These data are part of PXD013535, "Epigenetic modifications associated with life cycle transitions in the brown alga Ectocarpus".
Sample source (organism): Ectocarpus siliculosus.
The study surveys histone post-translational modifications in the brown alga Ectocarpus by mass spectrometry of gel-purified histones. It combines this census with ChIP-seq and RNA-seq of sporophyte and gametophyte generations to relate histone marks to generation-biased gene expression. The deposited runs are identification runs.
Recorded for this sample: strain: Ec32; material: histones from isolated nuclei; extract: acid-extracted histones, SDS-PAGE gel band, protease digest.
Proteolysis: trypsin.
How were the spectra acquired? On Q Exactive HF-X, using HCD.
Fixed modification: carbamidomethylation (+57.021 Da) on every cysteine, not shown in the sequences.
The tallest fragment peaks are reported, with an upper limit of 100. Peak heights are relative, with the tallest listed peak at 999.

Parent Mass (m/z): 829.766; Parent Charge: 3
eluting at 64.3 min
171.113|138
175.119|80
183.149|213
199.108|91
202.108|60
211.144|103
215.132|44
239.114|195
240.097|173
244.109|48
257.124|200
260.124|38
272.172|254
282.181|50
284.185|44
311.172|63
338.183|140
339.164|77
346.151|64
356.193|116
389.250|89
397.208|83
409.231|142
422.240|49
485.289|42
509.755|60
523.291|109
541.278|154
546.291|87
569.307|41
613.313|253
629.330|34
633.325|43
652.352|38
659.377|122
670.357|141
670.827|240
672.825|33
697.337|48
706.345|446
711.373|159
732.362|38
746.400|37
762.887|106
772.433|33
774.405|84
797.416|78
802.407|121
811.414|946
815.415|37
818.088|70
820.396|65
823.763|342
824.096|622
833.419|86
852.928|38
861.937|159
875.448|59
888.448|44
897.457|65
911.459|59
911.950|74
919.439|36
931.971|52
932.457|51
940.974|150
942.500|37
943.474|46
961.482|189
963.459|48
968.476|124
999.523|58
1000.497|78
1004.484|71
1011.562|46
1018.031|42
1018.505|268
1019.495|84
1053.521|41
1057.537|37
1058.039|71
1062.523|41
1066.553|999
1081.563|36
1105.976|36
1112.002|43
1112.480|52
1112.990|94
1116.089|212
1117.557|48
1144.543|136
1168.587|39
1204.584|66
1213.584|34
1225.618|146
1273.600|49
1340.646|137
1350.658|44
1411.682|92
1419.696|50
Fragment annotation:
175.119	y1
389.250	y3
633.325	y5
746.400	y6
875.448	y7
1004.484	y8
797.416	y13^2
911.950	y15^2
961.482	y16^2
1018.031	y17^2
1066.553	y18^2
711.373	y18^3
1116.089	y19^2
257.124	b2
356.193	b3
1058.039	y18-17^2
239.114	b2-18
240.097	b2-17
338.183	b3-18
339.164	b3-17
823.763	prec-18^3
824.096	prec-17^3
Interpretation: QQVPLVNDRFSAKEELEDLTR (confident, 99%)
Formula: C107H175N31O37 | Theoretical neutral mass: 2486.2765 Da | Intensity explained: 35% | Bonds covered: 12 of 20 | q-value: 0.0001 | Protein: Cytochrome b559 subunit alpha (psbE, D1J7D5) | Taxon: Ectocarpus siliculosus | Residues the ladder does not order: N7-D8, R9-K13, E17-D18, L19-T20